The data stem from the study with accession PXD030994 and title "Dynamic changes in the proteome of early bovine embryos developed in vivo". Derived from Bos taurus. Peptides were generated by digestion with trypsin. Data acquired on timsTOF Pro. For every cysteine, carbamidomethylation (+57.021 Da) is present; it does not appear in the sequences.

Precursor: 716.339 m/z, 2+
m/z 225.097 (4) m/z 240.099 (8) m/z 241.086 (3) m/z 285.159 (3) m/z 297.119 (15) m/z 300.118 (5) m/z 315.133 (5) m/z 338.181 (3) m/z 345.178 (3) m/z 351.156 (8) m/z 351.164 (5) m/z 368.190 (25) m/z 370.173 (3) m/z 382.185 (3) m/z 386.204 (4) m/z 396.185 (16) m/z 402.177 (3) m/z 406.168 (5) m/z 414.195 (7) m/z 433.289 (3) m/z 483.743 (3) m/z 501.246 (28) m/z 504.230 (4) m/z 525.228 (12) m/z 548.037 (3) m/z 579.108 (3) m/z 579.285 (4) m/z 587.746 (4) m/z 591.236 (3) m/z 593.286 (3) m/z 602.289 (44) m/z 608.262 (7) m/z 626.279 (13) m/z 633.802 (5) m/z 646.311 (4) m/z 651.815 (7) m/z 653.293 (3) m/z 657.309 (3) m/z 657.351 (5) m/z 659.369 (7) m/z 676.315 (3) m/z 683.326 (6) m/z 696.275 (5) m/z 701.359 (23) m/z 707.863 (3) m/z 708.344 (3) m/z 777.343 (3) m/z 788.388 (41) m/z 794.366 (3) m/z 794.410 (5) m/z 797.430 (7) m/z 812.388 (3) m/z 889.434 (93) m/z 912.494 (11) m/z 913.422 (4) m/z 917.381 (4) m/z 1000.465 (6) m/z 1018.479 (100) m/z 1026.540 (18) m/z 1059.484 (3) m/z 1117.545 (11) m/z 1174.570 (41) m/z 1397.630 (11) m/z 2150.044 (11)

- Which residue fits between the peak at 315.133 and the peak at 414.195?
  Measured gap 99.062 versus residue mass 99.068: a match to valine (V).

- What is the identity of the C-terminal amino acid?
  Arginine, R.

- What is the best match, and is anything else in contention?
  EQGVETSVTYYR
Posterior probability: 99%

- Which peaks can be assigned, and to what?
  b2-H2O 240.099; b3-H2O 297.119; b3 315.133; y2 338.181; a4 386.204; b4-H2O 396.185; b4 414.195; y3 501.246; b5-H2O 525.228; y4 602.289; b6-H2O 626.279; y11²⁺ 651.815; y5 701.359; y6 788.388; y7 889.434; b9-H2O 913.422; y8-H2O 1000.465; y8 1018.479; y9 1117.545; y10 1174.570

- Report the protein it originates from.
  Cytochrome b5 type B (CYB5B, A0ABI0P008), residues 17 to 28.